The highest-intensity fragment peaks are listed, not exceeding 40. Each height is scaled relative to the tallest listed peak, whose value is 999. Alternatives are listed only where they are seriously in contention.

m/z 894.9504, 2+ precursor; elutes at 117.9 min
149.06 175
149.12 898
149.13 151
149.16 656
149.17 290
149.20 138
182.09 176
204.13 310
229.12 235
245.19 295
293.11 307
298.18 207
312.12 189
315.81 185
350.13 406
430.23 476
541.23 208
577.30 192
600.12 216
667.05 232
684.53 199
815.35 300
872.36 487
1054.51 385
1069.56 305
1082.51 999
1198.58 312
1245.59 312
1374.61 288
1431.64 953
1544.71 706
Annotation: 245.19 (y2); 350.13 (internal YEG); 815.35 (b7); 872.36 (b8); 1054.51 (a10); 1082.51 (b10); 1245.59 (b11); 1374.61 (b12); 1431.64 (b13); 1544.71 (b14)
Likeliest peptide: RESPESEGPIYEGLIL
Est. probability: 90%
Not ruled out: none in contention
Elemental formula: C79H125N19O28
Intensity explained: 46%
Bonds covered: 7 of 15
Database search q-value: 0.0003
From protein: Vacuolar protein sorting-associated protein 35 (VPS35, Q96QK1)
Position in protein: 781-796
Measured neutral mass: 1787.886 Da
Order not shown by the fragments: R1-E7, P9-I10

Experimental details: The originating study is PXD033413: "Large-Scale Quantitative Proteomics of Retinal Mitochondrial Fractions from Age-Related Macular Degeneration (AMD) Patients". The analysed material came from Homo sapiens. Conditions of this sample: material: retinal pigment epithelium, organelle-enriched fraction; clinical group: early AMD (Minnesota Grading System stage 2). Protein cleavage by trypsin. Instrument of acquisition: Orbitrap Fusion Lumos.